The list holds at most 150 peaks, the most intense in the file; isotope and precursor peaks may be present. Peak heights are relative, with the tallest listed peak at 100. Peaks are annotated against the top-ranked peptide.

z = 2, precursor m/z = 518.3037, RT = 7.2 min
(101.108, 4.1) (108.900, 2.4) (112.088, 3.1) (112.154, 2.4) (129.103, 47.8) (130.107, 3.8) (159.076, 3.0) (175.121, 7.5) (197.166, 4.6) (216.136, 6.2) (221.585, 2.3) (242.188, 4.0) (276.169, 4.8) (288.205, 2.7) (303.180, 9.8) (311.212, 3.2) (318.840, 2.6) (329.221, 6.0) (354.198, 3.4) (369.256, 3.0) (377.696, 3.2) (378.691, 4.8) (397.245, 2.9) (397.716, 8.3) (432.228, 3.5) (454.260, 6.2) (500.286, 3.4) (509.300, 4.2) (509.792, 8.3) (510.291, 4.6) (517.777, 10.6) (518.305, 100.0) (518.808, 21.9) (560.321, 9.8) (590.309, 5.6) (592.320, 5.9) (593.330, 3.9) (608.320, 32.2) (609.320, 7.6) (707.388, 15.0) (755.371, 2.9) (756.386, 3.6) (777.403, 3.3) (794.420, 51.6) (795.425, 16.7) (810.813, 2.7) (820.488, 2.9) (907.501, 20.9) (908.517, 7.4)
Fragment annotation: a1 = 101.108, immonium R-17 = 112.088, y1 = 175.121, b2 = 242.188, y2 = 303.180, b3-18 = 311.212, b3 = 329.221, y5^2+ = 354.198, y6^2+ = 397.716, y3 = 432.228, y7^2+ = 454.260, precursor-18^2+ = 509.300, precursor-17^2+ = 509.792, precursor-17^2+ iso1 = 510.291, precursor^2+ = 518.305, precursor^2+ iso1 = 518.808, y4 = 560.321, y5 = 707.388, y6-17 = 777.403, y6 = 794.420, y6 iso1 = 795.425, y7 = 907.501
Plausible peptides:
  KLSFKEQR (0.99)
Mods: none; Formula: C46H78N14O13; Error: +5.4 ppm; Share of listed intensity explained: 63%; Bonds covered: 7 of 7; From protein: ABC transporter ATP-binding protein (C3Y92_18655, A0A4P6HSN8)

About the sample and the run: Conditions of this sample: material: cells; genotype: wild type; treatment: electron donor: ethanol; dose: 20 mM; medium: sulfate basal medium with cobalt and vitamin B12; time: mid-exponential phase. The digesting enzyme was trypsin. Note that the data were acquired on Orbitrap Exploris 480 with HCD fragmentation.